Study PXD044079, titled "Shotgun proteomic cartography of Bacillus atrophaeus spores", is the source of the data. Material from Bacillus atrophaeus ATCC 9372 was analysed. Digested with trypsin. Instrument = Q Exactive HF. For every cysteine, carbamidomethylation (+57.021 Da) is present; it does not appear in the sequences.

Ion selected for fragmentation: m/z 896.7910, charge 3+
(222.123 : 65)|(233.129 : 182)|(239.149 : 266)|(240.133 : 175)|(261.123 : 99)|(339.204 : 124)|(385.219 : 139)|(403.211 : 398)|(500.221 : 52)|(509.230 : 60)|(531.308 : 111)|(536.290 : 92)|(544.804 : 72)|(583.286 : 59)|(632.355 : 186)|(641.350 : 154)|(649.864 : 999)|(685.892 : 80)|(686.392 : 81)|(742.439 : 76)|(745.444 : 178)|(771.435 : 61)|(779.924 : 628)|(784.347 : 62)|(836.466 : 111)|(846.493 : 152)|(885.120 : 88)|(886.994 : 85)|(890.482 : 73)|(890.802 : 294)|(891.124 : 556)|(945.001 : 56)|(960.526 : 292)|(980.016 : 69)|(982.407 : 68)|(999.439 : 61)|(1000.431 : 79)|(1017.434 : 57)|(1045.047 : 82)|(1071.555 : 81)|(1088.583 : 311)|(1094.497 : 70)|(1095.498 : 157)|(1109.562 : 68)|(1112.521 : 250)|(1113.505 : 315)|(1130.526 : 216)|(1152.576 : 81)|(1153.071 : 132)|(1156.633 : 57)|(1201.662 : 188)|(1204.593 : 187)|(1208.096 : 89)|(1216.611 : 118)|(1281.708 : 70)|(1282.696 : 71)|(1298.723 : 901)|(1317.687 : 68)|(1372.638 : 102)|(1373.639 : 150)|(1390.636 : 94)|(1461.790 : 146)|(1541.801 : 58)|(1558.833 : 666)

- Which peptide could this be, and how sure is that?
    QKQSEEADTLPYPLQNTLTKPMR, almost certain, 99%

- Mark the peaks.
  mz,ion
403.211,y3+
531.308,y4+
632.355,y5+
745.444,y6+
846.493,y7+
960.526,y8+
1088.583,y9+
544.804,y9++
1201.662,y10+
1298.723,y11+
649.864,y11++
1461.790,y12+
1558.833,y13+
779.924,y13++
836.466,y14++
886.994,y15++
980.016,y17++
1152.576,y20++
1216.611,y21++
385.219,b3+
1017.434,b9+
509.230,b9++
1130.526,b10+
1390.636,b12+
1071.555,y9-NH3+
536.290,y9-NH3++
1281.708,y11-NH3+
641.350,y11-NH3++
1541.801,y13-NH3+
1208.096,y21-NH3++
239.149,b2-H2O+
240.133,b2-NH3+
583.286,b5-H2O+
784.347,b7-NH3+
999.439,b9-H2O+
1000.431,b9-NH3+
500.221,b9-H2O++
1112.521,b10-H2O+
1113.505,b10-NH3+
1372.638,b12-H2O+
1373.639,b12-NH3+
890.802,precursor-H2O+++
891.124,precursor-NH3+++
233.129,internal PY-CO
261.123,internal PY
339.204,internal PLQ
1153.071,y20++ isotope

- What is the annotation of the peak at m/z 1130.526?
  m/z 1130.526 represents b10+, namely the first 10 residues (QKQSEEADTL), charge 1+.